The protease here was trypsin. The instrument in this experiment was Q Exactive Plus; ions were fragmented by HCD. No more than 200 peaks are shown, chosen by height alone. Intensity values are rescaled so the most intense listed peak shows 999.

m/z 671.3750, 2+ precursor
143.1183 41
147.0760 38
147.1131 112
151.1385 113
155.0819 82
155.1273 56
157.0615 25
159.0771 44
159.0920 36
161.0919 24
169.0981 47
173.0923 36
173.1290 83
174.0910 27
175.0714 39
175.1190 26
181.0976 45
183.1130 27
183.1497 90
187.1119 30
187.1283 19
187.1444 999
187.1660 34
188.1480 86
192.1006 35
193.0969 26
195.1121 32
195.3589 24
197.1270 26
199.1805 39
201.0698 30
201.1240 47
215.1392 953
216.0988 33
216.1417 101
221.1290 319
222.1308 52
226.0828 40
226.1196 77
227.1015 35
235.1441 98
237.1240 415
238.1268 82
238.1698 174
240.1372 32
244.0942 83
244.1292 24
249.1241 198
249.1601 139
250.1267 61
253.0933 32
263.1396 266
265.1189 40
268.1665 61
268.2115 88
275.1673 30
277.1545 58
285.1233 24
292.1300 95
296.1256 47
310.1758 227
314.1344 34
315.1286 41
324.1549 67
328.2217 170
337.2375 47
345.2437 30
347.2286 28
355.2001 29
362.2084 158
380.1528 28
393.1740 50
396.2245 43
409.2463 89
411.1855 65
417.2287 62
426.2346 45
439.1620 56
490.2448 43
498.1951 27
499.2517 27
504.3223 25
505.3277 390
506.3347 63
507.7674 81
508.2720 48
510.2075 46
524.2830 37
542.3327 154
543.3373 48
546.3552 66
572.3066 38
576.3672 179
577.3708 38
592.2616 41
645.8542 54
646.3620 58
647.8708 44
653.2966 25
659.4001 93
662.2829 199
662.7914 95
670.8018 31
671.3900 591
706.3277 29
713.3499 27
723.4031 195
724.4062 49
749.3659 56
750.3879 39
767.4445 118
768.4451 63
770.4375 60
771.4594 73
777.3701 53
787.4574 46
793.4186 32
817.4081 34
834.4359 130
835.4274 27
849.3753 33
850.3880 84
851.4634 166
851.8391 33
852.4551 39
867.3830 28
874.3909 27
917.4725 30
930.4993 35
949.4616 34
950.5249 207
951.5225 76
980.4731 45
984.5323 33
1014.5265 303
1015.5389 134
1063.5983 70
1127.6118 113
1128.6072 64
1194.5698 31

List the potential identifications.
TLIYQM[+15.9949]APAVSK[+4.0251] (99%)

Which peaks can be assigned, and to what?
* 151.14 = y1
* 169.10 = int(AP)
* 187.14 = a2
* 188.15 = a2 13C
* 197.13 = b2-18
* 215.14 = b2
* 216.14 = b2 13C
* 238.17 = y2
* 240.14 = int(APA)
* 249.16 = int(IY-28)
* 268.17 = int(PAV)
* 277.15 = int(IY)
* 292.13 = int(YQ)
* 328.22 = b3
* 337.24 = y3
* 355.20 = int(PAVS)
* 362.21 = y7^2+
* 417.23 = y8-18^2+
* 426.23 = y8^2+
* 499.25 = y9-17^2+
* 505.33 = y5
* 506.33 = y5 13C
* 507.77 = y9^2+
* 508.27 = y9^2+ 13C
* 576.37 = y6
* 577.37 = y6 13C
* 659.40 = y7-64
* 723.40 = y7
* 724.41 = y7 13C
* 834.44 = y8-17
* 851.46 = y8
* 950.52 = y9-64
* 951.52 = y9-64 13C
* 1014.53 = y9
* 1015.54 = y9 13C
* 1127.61 = y10
* 1128.61 = y10 13C

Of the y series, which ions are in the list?
y1, y2, y3, y5, y6, y7, y8, y9 and y10.

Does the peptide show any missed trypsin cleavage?
No, none.

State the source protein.
Adenomatous polyposis coli protein (APC, P25054), residues 2642 to 2653.

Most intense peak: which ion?
The ion at m/z 187.1444 is a2, corresponding to the first 2 residues (TL), charge 1+, minus CO.